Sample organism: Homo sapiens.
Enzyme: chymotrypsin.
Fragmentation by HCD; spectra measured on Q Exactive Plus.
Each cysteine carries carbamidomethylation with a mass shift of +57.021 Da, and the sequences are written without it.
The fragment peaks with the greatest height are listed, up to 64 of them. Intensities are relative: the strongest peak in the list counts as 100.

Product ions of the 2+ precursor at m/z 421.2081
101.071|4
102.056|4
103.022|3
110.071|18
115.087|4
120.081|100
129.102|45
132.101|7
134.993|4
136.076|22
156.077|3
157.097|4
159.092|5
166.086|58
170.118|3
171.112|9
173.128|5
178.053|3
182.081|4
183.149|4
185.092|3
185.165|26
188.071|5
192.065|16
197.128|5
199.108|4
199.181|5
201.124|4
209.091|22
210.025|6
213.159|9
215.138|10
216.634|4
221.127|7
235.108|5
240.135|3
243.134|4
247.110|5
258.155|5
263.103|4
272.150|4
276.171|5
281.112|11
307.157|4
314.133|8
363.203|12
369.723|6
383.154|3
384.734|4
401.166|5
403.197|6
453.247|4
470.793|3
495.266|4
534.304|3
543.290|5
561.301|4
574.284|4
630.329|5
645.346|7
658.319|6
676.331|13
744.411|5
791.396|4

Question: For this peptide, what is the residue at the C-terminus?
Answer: That is phenylalanine (F).

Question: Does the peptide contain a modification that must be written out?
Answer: Modifications to report: none.

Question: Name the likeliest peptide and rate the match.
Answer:
1. KFSPTDF: 95%

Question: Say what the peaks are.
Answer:
120.081	imm. F
166.086	y1
263.103	y2-H2O
272.150	b5-H2O++
276.171	b2
281.112	y2
314.133	int PTD
363.203	b3
401.166	int SPTD
543.290	b5-H2O
561.301	b5
658.319	b6-H2O
676.331	b6

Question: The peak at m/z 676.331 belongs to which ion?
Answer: The peak at m/z 676.331 belongs to b6, i.e. the first 6 residues (KFSPTD), charge 1+.

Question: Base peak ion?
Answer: The ion imm. F gives the peak at m/z 120.081; it corresponds to the immonium ion of phenylalanine.

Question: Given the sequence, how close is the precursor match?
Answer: The theoretical m/z is 421.2082, which gives an error of -0.1 ppm.

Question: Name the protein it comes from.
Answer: Leucine-rich PPR motif-containing protein, mitochondrial (LRPPRC, P42704), residues 178 to 184.